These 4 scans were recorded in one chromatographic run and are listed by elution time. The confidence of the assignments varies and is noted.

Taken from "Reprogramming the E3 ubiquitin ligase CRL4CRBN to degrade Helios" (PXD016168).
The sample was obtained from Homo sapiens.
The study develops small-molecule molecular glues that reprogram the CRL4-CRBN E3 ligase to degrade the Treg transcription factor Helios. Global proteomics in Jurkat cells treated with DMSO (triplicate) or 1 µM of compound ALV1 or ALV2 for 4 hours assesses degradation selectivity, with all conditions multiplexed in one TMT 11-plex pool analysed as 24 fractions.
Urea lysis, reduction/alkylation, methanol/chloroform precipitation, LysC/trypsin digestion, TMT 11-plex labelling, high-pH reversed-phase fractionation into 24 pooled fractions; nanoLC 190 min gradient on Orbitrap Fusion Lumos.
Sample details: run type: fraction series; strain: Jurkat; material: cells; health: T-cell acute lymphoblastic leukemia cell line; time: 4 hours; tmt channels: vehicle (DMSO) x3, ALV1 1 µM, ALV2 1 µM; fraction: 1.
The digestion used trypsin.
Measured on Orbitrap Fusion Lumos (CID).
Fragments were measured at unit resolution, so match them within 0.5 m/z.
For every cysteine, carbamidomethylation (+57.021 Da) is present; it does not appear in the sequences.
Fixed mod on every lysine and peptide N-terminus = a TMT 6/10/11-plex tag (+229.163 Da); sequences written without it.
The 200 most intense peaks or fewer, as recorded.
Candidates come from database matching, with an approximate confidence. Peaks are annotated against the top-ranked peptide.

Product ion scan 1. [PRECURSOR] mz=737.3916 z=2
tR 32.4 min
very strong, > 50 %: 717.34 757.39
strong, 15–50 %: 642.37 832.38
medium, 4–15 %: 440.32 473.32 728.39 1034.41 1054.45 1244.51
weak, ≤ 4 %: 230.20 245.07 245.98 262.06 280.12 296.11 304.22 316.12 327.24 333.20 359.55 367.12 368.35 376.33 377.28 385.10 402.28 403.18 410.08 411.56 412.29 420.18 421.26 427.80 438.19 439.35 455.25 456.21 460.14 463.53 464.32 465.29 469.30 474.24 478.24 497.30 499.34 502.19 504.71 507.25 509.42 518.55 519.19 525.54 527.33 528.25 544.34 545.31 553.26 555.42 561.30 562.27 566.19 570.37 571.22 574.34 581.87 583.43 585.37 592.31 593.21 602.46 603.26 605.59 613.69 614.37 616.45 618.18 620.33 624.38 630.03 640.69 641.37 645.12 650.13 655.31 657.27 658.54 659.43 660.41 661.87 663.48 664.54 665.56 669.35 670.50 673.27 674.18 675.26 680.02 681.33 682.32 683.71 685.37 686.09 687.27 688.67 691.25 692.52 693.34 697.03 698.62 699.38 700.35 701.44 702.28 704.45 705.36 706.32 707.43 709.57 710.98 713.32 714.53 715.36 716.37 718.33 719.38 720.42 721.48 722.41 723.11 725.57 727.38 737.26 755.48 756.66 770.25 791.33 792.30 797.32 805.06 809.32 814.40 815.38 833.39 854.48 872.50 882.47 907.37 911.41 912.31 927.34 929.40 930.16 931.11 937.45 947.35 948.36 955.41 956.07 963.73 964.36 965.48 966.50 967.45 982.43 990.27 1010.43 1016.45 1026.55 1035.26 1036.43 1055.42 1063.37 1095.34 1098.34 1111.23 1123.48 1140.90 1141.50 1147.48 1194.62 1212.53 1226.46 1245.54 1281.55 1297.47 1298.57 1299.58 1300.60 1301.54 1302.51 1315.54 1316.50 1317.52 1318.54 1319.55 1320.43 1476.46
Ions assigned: a_2 at 412.29; b_2 at 440.32; b_3 at 527.33; b_3 13C at 528.25; b_4 at 642.37; y_7-H2O at 699.38; y_7-H2O 13C at 700.35; y_7 at 717.34; y_7 13C at 718.33; precursor-H2O²⁺ at 728.39; b_5 at 757.39; y_8 at 832.38; y_8 13C at 833.39; y_9 at 947.35; y_9 13C at 948.36; y_10 at 1034.41; y_10 13C at 1035.26; b_8 at 1054.45; b_8 13C at 1055.42
Candidate peptides: {"PLSDDPTVSASR": "confident, 99%"}
Organism: Homo sapiens | Order not fixed by the main ion series: P1-L2, P6-V8, S9-R12

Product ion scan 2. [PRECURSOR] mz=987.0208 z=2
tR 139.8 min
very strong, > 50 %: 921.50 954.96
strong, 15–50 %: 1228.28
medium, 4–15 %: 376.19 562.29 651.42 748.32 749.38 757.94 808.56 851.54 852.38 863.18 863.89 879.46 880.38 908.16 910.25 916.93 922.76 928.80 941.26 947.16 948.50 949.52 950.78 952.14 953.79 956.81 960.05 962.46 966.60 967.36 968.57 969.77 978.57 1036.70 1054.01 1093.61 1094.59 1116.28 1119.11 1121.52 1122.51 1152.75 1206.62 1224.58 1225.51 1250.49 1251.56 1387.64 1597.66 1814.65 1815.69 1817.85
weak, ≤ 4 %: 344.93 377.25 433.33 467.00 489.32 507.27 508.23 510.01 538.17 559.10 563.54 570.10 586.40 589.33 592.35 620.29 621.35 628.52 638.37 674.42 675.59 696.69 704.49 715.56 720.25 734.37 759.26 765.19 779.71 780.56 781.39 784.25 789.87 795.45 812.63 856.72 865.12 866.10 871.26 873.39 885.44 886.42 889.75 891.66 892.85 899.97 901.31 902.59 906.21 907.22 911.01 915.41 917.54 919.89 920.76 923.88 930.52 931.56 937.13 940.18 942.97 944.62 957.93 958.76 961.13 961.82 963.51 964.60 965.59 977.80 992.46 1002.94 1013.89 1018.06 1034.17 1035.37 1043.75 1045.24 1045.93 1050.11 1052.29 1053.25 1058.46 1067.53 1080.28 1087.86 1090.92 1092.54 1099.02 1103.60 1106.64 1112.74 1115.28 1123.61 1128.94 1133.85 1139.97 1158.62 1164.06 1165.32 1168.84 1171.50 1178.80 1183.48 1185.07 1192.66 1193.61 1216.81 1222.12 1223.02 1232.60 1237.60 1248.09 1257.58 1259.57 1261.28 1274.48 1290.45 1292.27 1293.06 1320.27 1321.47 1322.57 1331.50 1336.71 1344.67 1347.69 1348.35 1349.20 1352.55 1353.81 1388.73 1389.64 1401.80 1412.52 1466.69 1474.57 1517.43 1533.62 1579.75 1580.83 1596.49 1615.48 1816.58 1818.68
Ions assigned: y_1 at 376.19; y_1 13C at 377.25; y_2 at 507.27; y_4 at 651.42; y_6 at 851.54; y_7-H2O at 962.46; y_8 at 1093.61; b_7 at 1122.51; b_7 13C at 1123.61; b_8 at 1193.61; y_9-H2O at 1206.62; y_9 at 1224.58; b_9 at 1322.57; b_11 at 1466.69; b_12-H2O at 1579.75; b_12-H2O 13C at 1580.83; b_12 at 1597.66
Candidate peptides: {"YN(deam)LQMLEAEGSMK": "tentative, 40%", "YNLQ(deam)MLEAEGSMK": "doubtful, 30%", "YNLQMLEAEGSMK picked at isotope +1": "doubtful, 20%"}
The 1 Da shift has two readings: isotope or deamidation.
Organism: Homo sapiens

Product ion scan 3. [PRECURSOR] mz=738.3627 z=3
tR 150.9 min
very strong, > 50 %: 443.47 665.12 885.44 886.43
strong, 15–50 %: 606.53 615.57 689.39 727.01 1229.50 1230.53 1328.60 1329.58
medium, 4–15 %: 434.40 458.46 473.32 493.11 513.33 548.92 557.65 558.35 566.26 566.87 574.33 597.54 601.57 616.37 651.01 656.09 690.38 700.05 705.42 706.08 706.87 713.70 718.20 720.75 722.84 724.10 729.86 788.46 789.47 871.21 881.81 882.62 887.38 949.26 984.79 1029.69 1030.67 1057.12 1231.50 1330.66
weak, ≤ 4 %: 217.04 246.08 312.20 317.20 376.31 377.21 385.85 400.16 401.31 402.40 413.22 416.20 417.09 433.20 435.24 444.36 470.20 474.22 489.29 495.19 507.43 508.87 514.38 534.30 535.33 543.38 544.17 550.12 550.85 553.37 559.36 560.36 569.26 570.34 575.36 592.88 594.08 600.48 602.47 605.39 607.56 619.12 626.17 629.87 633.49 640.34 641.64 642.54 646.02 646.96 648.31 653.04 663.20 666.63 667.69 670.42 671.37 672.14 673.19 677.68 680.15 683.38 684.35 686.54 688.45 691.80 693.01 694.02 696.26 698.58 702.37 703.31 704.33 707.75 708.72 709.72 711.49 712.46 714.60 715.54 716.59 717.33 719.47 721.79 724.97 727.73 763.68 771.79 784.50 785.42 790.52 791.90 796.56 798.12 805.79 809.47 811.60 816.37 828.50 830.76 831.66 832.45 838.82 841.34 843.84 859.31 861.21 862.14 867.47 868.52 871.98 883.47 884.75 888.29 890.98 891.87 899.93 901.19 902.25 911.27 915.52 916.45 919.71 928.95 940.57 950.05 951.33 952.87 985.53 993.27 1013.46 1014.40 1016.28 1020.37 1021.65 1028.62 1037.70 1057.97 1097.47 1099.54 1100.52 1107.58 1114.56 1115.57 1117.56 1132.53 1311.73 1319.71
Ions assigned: y_2 at 246.08; y_3 at 317.20; y_9²⁺ at 443.47; b_7-H3PO4²⁺ at 458.46; y_5 at 473.32; y_5 13C at 474.22; y_10²⁺ at 493.11; b_3 at 513.33; b_3 13C at 514.38; b_9-H3PO4²⁺ at 566.26; y_6 at 574.33; y_6 13C at 575.36; b_4 at 600.48; b_9-H2O²⁺ at 606.53; b_9²⁺ at 615.57; b_10-H2O²⁺ at 656.09; b_10²⁺ at 665.12; y_7 at 689.39; y_7 13C at 690.38; precursor-H3PO4³⁺ at 706.08; b_5 at 715.54; y_8 at 788.46; b_14²⁺ at 871.21; y_9 at 885.44; b_7-H3PO4 at 915.52; b_16²⁺ at 949.26; b_7 at 1013.46; b_7 13C at 1014.40; y_11 at 1099.54; b_9 at 1229.50; b_10-H3PO4 at 1230.53; b_10-H3PO4 13C at 1231.50; b_10 at 1328.60
Candidate peptides: {"GLLSDS(ph)MTDVPVDTGVAAR": "fairly confident, 85%", "GLLS(ph)DSMTDVPVDTGVAAR": "doubtful, 10%"}
Same sequence; the site is what is uncertain.
Organism: Homo sapiens | Order not fixed by the main ion series: G1-L3, S6-M7, G15-V16, A18-R19

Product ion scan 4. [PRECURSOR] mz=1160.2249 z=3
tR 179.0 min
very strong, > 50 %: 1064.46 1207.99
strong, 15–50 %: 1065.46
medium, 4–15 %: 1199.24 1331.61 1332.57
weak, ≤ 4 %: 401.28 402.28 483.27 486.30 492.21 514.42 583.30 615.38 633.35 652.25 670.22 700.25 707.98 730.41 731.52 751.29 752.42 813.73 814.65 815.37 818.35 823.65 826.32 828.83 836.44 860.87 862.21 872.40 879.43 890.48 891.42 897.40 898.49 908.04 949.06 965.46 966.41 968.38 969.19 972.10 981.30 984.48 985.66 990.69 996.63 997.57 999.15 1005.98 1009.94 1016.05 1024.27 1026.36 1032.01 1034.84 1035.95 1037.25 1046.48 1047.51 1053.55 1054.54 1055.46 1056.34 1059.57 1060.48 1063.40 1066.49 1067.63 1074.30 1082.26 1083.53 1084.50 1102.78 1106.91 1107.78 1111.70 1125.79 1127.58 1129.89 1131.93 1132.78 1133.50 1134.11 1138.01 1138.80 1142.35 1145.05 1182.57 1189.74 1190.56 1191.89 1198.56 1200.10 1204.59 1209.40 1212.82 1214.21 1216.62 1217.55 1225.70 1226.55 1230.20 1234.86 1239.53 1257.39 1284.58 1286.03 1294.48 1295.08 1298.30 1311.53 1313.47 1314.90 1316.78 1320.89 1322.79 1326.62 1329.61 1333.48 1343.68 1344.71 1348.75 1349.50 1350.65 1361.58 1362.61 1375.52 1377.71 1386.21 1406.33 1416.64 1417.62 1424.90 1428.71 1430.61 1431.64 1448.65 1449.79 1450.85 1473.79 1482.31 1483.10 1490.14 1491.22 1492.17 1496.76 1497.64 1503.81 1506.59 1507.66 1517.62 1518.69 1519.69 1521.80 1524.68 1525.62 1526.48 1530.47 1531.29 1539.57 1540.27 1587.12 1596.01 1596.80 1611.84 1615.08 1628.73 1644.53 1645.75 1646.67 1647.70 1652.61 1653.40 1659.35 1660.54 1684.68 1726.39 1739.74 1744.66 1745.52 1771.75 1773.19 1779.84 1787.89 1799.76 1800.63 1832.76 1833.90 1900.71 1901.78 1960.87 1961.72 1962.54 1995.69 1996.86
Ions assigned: y_7 at 890.48; y_7 13C at 891.42; b_6 at 965.46; y_8 at 1053.55; y_8 13C at 1054.54; b_7 at 1064.46; b_7 13C at 1065.46; y_21²⁺ at 1207.99; y_9 at 1216.62; y_9 13C at 1217.55; y_10 at 1331.61; y_10 13C at 1332.57; b_26²⁺ at 1596.01
Candidate peptides: {"FDSEQEVPPGTTESVQSVDYYCDTIILR picked at isotope +1": "fairly confident, 85%"}
Organism: Homo sapiens | Order not fixed by the main ion series: F1-E6, P8-V18, C22-I26, L27-R28